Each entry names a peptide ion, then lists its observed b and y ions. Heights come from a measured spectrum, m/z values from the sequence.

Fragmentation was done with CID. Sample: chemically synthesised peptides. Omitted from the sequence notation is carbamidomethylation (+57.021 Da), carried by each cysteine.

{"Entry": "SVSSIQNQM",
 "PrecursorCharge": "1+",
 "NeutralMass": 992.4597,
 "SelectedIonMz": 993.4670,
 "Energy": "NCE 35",
 "peak_mz": [361.1718, 392.1598, 474.2558, 520.2184, 602.3144, 633.3025, 716.3574, 720.3345, 807.3665, 844.4159, 906.4349],
 "i": [0.020, 0.100, 0.090, 0.580, 0.150, 0.150, 0.290, 0.160, 0.640, 1.000, 0.020],
 "assignment": ["b4", "y3", "b5", "y4", "b6", "y5", "b7", "y6", "y7", "b8", "y8"]}

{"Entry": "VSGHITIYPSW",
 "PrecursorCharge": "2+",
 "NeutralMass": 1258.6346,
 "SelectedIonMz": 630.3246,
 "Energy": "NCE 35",
 "peak_mz": [205.0972, 244.1292, 292.1292, 381.1881, 389.1819, 484.7636, 494.2722, 508.7636, 528.2797, 537.2744, 552.2453, 580.7904, 595.3198, 665.3293, 708.4039, 766.3770, 871.4672, 968.5200, 1016.5200, 1055.5520],
 "i": [0.030, 0.020, 0.060, 0.010, 0.510, 0.050, 0.060, 0.010, 0.030, 0.020, 0.380, 0.030, 0.070, 0.020, 0.370, 0.050, 1.000, 0.030, 0.010, 0.100],
 "assignment": ["y1", "b3", "y2", "b4", "y3", "b9++", "b5", "y8++", "b10++", "y9++", "y4", "y10++", "b6", "y5", "b7", "y6", "b8", "b9", "y8", "b10"]}

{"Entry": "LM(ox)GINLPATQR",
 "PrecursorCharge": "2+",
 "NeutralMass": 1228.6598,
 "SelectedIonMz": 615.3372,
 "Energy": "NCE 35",
 "peak_mz": [261.1267, 303.1775, 318.1482, 404.2252, 431.2323, 475.2623, 545.2752, 558.7952, 572.3151, 658.3593, 685.3992, 755.4120, 799.4421, 826.4492, 912.5261, 927.4968, 969.5476, 1055.5554],
 "i": [0.090, 0.020, 0.080, 0.060, 0.130, 0.030, 0.100, 0.060, 1.000, 0.290, 0.150, 0.010, 0.460, 0.030, 0.040, 0.010, 0.430, 0.020],
 "assignment": ["b2", "y2", "b3", "y3", "b4", "y4", "b5", "y10++", "y5", "b6", "y6", "b7", "y7", "b8", "y8", "b9", "y9", "b10"]}

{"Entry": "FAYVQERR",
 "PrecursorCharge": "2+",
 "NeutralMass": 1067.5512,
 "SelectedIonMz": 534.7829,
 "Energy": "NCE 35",
 "peak_mz": [175.1190, 219.1128, 294.6642, 331.2201, 344.1985, 382.1761, 425.7301, 447.7271, 460.2627, 461.2487, 481.2445, 588.3212, 609.3031, 687.3896, 738.3457, 850.4530, 894.4468, 921.4901],
 "i": [0.410, 0.160, 0.290, 1.000, 0.070, 0.380, 0.310, 0.030, 0.100, 0.170, 0.130, 0.110, 0.070, 0.070, 0.280, 0.030, 0.320, 0.010],
 "assignment": ["y1", "b2", "y4++", "y2", "y5++", "b3", "y6++", "b7++", "y3", "y7++", "b4", "y4", "b5", "y5", "b6", "y6", "b7", "y7"]}

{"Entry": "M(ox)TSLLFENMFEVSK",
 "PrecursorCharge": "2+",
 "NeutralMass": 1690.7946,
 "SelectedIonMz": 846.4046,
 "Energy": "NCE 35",
 "peak_mz": [249.0903, 333.2133, 336.1224, 449.2065, 462.2558, 562.2905, 565.7630, 609.3243, 709.3589, 722.3630, 740.3647, 772.8869, 838.4015, 854.4077, 952.4445, 983.4503, 1083.4850, 1130.5187, 1230.5533, 1243.6028, 1356.6868, 1359.5959, 1443.7189, 1458.6643, 1544.7665, 1545.6964],
 "i": [0.050, 0.050, 0.040, 0.060, 0.140, 0.110, 0.020, 0.190, 0.080, 0.050, 0.120, 0.090, 0.250, 0.150, 0.040, 0.400, 0.100, 1.000, 0.050, 0.520, 0.120, 0.070, 0.080, 0.110, 0.020, 0.020],
 "assignment": ["b2", "y3", "b3", "b4", "y4", "b5", "y9++", "y5", "b6", "y12++", "y6", "y13++", "b7", "y7", "b8", "y8", "b9", "y9", "b10", "y10", "y11", "b11", "y12", "b12", "y13", "b13"]}

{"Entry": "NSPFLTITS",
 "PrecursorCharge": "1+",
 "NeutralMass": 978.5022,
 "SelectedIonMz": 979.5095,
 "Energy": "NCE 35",
 "peak_mz": [534.3134, 559.2875, 660.3351, 773.4192, 778.4345, 865.4666, 874.4669],
 "i": [0.047, 0.186, 0.302, 1.000, 1.000, 0.047, 0.860],
 "assignment": ["y5", "b5", "b6", "b7", "y7", "y8", "b8"]}

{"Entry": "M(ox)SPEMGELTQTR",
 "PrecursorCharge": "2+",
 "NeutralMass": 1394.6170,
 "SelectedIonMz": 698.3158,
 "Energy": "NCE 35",
 "peak_mz": [235.0747, 276.1666, 404.2252, 461.1701, 505.2729, 581.2820, 592.2106, 618.3569, 624.7981, 649.2320, 747.3995, 778.2746, 804.4210, 891.3586, 935.4615, 992.4064, 1064.5040, 1120.4650, 1161.5569, 1221.5126, 1248.5889],
 "i": [0.050, 0.040, 0.070, 0.050, 0.160, 1.000, 0.090, 0.150, 0.010, 0.020, 0.050, 0.050, 0.310, 0.070, 0.140, 0.040, 0.030, 0.030, 0.340, 0.020, 0.020],
 "assignment": ["b2", "y2", "y3", "b4", "y4", "y10++", "b5", "y5", "y11++", "b6", "y6", "b7", "y7", "b8", "y8", "b9", "y9", "b10", "y10", "b11", "y11"]}

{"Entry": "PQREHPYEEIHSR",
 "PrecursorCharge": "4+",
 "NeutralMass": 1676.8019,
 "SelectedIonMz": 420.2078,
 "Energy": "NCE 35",
 "peak_mz": [175.1190, 200.1086, 249.1295, 256.6506, 257.4646, 262.1510, 303.4839, 311.8190, 321.1719, 324.6642, 344.1699, 373.1906, 382.2197, 385.6932, 389.5124, 399.2099, 454.7223, 467.2249, 472.8933, 484.9041, 511.2623, 512.2939, 515.7513, 519.2436, 527.5903, 583.7649, 584.2807, 640.3069, 641.3365, 648.3212, 648.8020, 770.3792, 933.4424],
 "i": [0.020, 0.150, 0.150, 0.430, 0.020, 0.210, 0.020, 0.030, 0.020, 0.330, 1.000, 0.020, 0.030, 0.050, 0.050, 0.230, 0.030, 0.110, 0.050, 0.030, 0.040, 0.040, 0.430, 0.190, 0.140, 0.470, 0.380, 0.130, 0.050, 0.370, 0.100, 0.030, 0.020],
 "assignment": ["y1", "y3++", "b6+++", "y4++", "y6+++", "y2", "b7+++", "y7+++", "y5++", "b5++", "y8+++", "b6++", "b3", "y6++", "b9+++", "y3", "b7++", "y7++", "b11+++", "y11+++", "b4", "y4", "y8++", "b8++", "y12+++", "b9++", "y9++", "b10++", "y5", "b5", "y10++", "y6", "y7"]}

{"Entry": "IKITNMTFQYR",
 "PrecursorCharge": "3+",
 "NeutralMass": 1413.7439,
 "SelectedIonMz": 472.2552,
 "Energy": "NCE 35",
 "peak_mz": [175.1190, 242.1863, 307.1583, 338.1823, 351.2044, 357.6821, 401.7282, 423.2024, 456.3181, 466.2408, 530.7477, 539.2917, 570.3610, 587.2897, 613.3093, 651.3372, 701.4014, 714.3569, 802.4492],
 "i": [0.021, 0.085, 0.255, 0.192, 0.128, 0.213, 0.447, 0.085, 0.064, 0.915, 0.043, 0.064, 0.085, 0.149, 1.000, 0.085, 0.149, 0.319, 0.106],
 "assignment": ["y1", "b2", "y4++", "y2", "b6++", "y5++", "b7++", "y6++", "b4", "y3", "y8++", "b9++", "b5", "y9++", "y4", "y10++", "b6", "y5", "b7"]}